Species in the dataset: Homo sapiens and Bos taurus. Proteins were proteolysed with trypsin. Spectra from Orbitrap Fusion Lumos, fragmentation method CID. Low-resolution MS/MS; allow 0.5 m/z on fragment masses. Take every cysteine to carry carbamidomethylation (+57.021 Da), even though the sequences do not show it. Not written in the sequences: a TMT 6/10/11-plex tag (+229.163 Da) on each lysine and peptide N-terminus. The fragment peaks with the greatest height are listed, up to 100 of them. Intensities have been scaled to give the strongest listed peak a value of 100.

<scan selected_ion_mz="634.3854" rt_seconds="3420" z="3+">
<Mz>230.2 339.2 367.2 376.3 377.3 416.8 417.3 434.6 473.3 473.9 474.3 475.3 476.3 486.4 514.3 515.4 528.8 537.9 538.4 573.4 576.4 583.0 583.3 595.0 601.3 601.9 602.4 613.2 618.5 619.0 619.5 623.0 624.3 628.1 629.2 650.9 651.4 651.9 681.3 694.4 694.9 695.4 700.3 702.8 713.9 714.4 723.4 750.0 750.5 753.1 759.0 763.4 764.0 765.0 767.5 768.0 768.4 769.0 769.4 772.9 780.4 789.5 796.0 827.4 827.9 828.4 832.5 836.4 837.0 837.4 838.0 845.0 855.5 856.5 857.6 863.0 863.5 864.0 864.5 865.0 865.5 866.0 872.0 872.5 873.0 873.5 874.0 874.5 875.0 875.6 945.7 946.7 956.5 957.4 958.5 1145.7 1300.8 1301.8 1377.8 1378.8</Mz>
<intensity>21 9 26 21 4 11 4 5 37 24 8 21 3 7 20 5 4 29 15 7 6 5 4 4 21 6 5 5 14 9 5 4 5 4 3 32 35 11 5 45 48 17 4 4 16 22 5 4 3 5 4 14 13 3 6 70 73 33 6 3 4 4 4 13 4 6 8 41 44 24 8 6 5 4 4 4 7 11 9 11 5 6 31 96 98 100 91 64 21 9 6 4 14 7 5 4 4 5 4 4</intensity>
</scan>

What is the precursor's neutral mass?
Using (m/z − 1.00728) × 3, the mass is 1900.134 Da.

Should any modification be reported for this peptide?
No modification to report.

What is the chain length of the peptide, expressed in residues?
Length: 10 residues.

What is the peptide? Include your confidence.
HFSPEELKVK
How sure: very high, 99%

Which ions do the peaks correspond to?
339.2,a1
367.2,b1
376.3,y1
377.3,y1 13C
416.8,y3^2
473.3,y4^2
475.3,y2
476.3,y2 13C
486.4,a2
514.3,b2
515.4,b2 13C
537.9,y5^2
583.3,b3-H2O
601.3,b3
651.4,y7^2
694.9,y8^2
713.9,b8^2
763.4,b9^2
768.4,y9^2
827.4,b5
832.5,y3
945.7,y4
946.7,y4 13C
956.5,b6
957.4,b6 13C
1300.8,y7

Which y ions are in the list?
y1, y2, y3, y4, y5, y7, y8 and y9.